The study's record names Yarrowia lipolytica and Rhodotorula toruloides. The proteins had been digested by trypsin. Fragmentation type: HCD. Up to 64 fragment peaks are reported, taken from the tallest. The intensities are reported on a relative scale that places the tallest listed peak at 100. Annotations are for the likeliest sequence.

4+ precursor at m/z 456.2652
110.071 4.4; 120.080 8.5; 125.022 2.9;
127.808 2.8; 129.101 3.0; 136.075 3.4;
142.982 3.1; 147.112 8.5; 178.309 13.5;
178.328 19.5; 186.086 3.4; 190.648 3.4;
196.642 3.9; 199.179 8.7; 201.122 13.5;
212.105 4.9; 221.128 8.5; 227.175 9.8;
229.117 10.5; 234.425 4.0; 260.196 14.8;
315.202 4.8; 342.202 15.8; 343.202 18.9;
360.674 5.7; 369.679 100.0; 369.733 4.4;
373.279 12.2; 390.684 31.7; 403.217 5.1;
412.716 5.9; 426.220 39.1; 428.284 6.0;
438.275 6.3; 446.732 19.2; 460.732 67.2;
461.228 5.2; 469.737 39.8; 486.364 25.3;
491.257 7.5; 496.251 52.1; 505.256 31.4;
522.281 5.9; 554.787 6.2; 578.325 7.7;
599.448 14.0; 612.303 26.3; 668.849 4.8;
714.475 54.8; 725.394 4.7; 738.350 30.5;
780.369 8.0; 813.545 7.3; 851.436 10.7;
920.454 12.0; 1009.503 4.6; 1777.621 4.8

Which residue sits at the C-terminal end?
K, lysine.

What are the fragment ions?
imm H 110.071, y1-H2O 129.101, y1 147.112, int IL-CO 199.179, int VT 201.122, b3++ 212.105, int IL 227.175, int EV 229.117, y2 260.196, int DIL 342.202, b6-H2O++ 360.674, b6++ 369.679, y3 373.279, b7++ 426.220, b8-H2O++ 460.732, b8-NH3++ 461.228, b8++ 469.737, y4 486.364, b9-H2O++ 496.251, b9++ 505.256, b4 522.281, b10++ 554.787, y5 599.448, b11++ 612.303, b12++ 668.849, y6 714.475, b13++ 725.394, b6 738.350, y7 813.545, b7 851.436, b8-H2O 920.454, b9 1009.503

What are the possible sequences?
* HREVTDLSAVDILLLK (prob. 99%)